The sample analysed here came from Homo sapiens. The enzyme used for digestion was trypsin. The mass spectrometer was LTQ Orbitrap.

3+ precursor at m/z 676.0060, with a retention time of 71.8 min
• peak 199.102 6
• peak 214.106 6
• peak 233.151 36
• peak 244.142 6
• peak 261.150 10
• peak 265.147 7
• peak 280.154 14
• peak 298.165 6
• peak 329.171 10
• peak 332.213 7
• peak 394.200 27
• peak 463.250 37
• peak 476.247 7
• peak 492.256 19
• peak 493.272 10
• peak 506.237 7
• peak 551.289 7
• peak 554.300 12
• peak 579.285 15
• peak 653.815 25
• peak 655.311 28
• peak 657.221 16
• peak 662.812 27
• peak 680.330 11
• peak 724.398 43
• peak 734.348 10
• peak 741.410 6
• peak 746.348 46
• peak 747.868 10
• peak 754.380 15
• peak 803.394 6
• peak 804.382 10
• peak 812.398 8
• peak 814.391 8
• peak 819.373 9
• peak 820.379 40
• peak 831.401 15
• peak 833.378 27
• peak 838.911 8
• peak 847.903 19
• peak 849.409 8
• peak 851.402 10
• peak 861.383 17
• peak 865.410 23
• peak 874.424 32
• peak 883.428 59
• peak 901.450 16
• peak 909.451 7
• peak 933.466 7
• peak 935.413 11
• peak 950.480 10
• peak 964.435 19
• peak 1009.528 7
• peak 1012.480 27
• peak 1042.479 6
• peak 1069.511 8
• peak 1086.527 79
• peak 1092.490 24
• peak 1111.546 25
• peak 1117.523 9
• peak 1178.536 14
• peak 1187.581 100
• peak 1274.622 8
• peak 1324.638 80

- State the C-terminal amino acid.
  Lysine, written K.

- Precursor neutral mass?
  From (m/z − 1.00728) × 3 we get 2024.996 Da.

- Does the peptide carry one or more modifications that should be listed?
  Yes, modified as follows: carbamidomethylation on C15.

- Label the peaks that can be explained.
  y4 492.26; y5 +Y 655.31; y6 +V 754.38; y7 +F 901.45; y9 +GQ 1086.53; y10 +T 1187.58; y11 +H 1324.64; y11 2+ 662.81; y13 2+ +GI 747.87; y14 2+ +E 812.40; y16 2+ +AA 883.43; b15 2+ 847.90; y8-NH3 1012.48; y9-NH3 1069.51; y11-H2O 2+ 653.82; y14-H2O 2+ 803.39; y16-H2O 2+ 874.42; b15-H2O 2+ 838.91

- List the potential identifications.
    FIAAEGIHTGQFVYC[+57.0215]GKK: 99%

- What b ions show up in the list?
  b15.

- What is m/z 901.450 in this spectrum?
  m/z 901.450 is labelled y7, which refers to the last 7 residues (FVYCGKK), charge 1+.

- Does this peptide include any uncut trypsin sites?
  missed=1; after K17.